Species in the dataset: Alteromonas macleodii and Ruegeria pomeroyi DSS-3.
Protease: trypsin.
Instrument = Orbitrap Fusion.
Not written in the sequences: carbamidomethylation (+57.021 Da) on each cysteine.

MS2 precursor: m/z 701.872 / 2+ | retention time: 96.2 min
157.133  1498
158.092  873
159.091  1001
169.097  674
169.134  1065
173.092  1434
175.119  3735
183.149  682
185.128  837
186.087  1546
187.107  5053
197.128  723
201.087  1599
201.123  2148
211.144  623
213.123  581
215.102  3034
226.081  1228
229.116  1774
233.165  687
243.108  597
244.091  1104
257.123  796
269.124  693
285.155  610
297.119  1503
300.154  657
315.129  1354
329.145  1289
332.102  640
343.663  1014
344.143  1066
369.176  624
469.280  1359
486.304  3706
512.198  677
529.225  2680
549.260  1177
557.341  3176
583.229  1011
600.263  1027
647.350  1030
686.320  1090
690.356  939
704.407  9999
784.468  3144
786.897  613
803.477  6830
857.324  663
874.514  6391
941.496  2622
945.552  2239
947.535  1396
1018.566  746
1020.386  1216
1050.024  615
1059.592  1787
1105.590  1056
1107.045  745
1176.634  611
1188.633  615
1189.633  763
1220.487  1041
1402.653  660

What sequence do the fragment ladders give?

With m/z 701.872 and charge 2+, the precursor has a neutral mass of 1401.729 Da.

From the C-terminus, the y series, with water plus one proton (19.018) as its origin:
y1 175.119: +156.101 = R
y? 486.304: +311.185 = residues not identified by this step
y? 557.341: +71.037 = A
y? 704.407: +147.066 = F
y? 803.477: +99.070 = V
y? 874.514: +71.037 = A
y? 945.552: +71.038 = A
y? 1059.592: +114.040 = N
y? 1188.633: +129.041 = E
Gap from the last y ion to MH+: 214.10 = a gap that may be D + V (this step gives no order)

b series, reading in from the N-terminus, initial value a proton (1.007):
b2 215.102: +214.095 = a gap that may be D + V (this step gives no order)
b3 344.143: +129.041 = E
b5 529.225: +185.082 = a gap that may be A + N, or G + Q (this step gives no order)
b6 600.263: +71.038 = A

These steps get as far as (214.095 Da)ENAAVFA(311.185 Da)R, leaving the gaps open.

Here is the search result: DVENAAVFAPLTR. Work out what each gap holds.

- DV: calculated 214.095, observed 214.095
- PLT: calculated 311.185, observed 311.185
Whole peptide: calculated 1401.725 Da, measured 1401.729.

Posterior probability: 99%
Interpreted peaks: 158.092: y1-NH3; 169.097: internal-AP; 175.119: y1; 183.149: internal-PL-CO; 186.087: internal-NA; 187.107: a2; 201.123: internal-VE-CO; 211.144: internal-PL; 215.102: b2; 226.081: internal-EN-H2O; 229.116: internal-VE; 244.091: internal-EN; 257.123: internal-NAA; 297.119: internal-ENA-H2O; 315.129: internal-ENA; 344.143: b3; 469.280: y4-NH3; 486.304: y4; 512.198: b5-NH3; 529.225: b5; 557.341: y5; 583.229: b6-NH3; 600.263: b6; 704.407: y6; 803.477: y7; 874.514: y8; 945.552: y9; 1059.592: y10; 1188.633: y11; 1189.633: y11 isotope